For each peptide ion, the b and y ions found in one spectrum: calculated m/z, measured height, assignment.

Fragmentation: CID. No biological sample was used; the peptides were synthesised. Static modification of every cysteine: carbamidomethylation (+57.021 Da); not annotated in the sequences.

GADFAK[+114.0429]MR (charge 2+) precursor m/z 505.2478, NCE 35
175.119: 0.12 y1,
244.093: 0.27 b3,
306.159: 0.49 y2,
310.171: 0.02 y4++,
383.705: 0.31 y5++,
391.161: 0.18 b4,
418.192: 0.03 b7++,
441.219: 0.95 y6++,
462.198: 0.38 b5,
476.737: 0.35 y7++,
548.297: 0.89 y3,
619.334: 1.00 y4,
704.336: 0.35 b6,
766.403: 0.36 y5,
835.377: 0.17 b7,
881.430: 0.16 y6

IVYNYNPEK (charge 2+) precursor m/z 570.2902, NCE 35
213.160: 0.22 b2,
373.208: 0.11 y3,
376.223: 0.04 b3,
464.214: 0.14 y7++,
487.251: 0.09 y4,
490.266: 0.04 b4,
513.748: 0.03 y8++,
650.314: 0.09 y5,
653.329: 0.05 b5,
764.357: 0.14 y6,
767.372: 0.05 b6,
927.421: 1.00 y7,
993.468: 0.02 b8,
1026.489: 0.04 y8

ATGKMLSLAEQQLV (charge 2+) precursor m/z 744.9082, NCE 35
487.287: 0.06 y4,
489.249: 0.06 b5,
602.333: 0.50 b6,
616.330: 0.19 y5,
629.827: 0.38 b12++,
630.355: 0.19 y11++,
658.866: 0.12 y12++,
686.369: 1.00 b13++,
687.367: 0.38 y6,
689.365: 0.25 b7,
709.390: 0.06 y13++,
800.451: 0.12 y7,
802.449: 0.44 b8,
873.486: 0.38 b9,
887.483: 0.31 y8,
1002.529: 0.25 b10,
1130.587: 0.12 b11,
1131.608: 0.06 y10,
1258.646: 0.12 b12

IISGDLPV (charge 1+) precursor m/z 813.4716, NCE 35
328.223: 0.03 y3,
486.256: 0.34 b5,
587.304: 0.13 y6,
599.340: 1.00 b6,
696.393: 0.05 b7

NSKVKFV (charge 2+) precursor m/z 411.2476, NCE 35
118.086: 0.03 y1,
202.082: 0.22 b2,
246.663: 0.03 y4++,
265.155: 0.78 y2,
279.174: 0.02 b5++,
310.710: 0.26 y5++,
330.177: 0.22 b3,
352.708: 0.91 b6++,
354.226: 0.74 y6++,
393.250: 1.00 y3,
429.246: 0.40 b4,
492.318: 0.65 y4,
557.341: 0.43 b5,
620.413: 0.58 y5,
704.409: 0.18 b6,
707.445: 0.23 y6

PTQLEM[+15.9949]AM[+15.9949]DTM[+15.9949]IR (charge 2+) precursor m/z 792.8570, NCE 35
288.203: 0.12 y2,
327.166: 0.31 b3,
435.238: 0.19 y3,
440.250: 0.25 b4,
536.286: 0.81 y4,
569.293: 0.38 b5,
629.777: 0.06 y10++,
651.313: 0.50 y5,
693.807: 0.38 y11++,
716.328: 0.25 b6,
744.331: 0.25 y12++,
798.348: 0.12 y6,
869.386: 0.69 y7,
934.401: 0.19 b8,
1016.421: 1.00 y8,
1049.428: 0.62 b9,
1145.464: 0.88 y9,
1150.475: 0.12 b10,
1258.548: 0.56 y10,
1297.511: 0.12 b11,
1386.606: 0.06 y11,
1410.595: 0.19 b12

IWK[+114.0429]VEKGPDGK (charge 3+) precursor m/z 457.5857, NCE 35
204.134: 0.20 y2,
300.171: 0.14 b2,
301.169: 0.04 y6++,
415.224: 0.05 y8++,
416.214: 0.02 y4,
449.761: 0.03 b6++,
473.235: 0.08 y5,
478.272: 0.02 b7++,
536.293: 1.00 y9++,
542.309: 0.06 b3,
584.311: 0.37 b9++,
601.330: 0.03 y6,
612.822: 0.01 b10++,
629.333: 0.89 y10++,
641.377: 0.02 b4,
730.373: 0.01 y7,
770.420: 0.02 b5,
898.515: 0.02 b6

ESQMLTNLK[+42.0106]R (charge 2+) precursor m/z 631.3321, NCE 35
337.203: 0.01 y5++,
345.224: 0.27 y2,
458.309: 0.43 y3,
459.266: 0.07 y7++,
476.181: 0.06 b4,
523.295: 0.15 y8++,
544.276: 0.02 b9++,
566.811: 0.05 y9++,
572.352: 0.49 y4,
589.265: 0.21 b5,
673.399: 1.00 y5,
690.313: 0.09 b6,
786.483: 0.38 y6,
804.356: 0.03 b7,
917.524: 0.24 y7,
1045.582: 0.01 y8,
1087.545: 0.13 b9,
1132.614: 0.02 y9

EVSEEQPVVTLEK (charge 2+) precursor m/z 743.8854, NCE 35
229.118: 0.02 b2,
276.155: 0.04 y2,
316.150: 0.02 b3,
389.239: 0.10 y3,
393.242: 0.03 y7++,
445.193: 0.04 b4,
457.271: 0.06 y8++,
490.287: 0.59 y4,
574.235: 0.09 b5,
586.314: 0.03 y10++,
589.356: 0.16 y5,
629.830: 0.20 y11++,
679.364: 0.04 y12++,
688.424: 0.04 y6,
702.294: 0.24 b6,
785.477: 1.00 y7,
898.415: 0.05 b8,
913.535: 0.35 y8,
997.484: 0.23 b9,
1042.578: 0.24 y9,
1098.531: 0.05 b10,
1171.620: 0.08 y10,
1211.615: 0.02 b11,
1258.652: 0.16 y11,
1340.658: 0.04 b12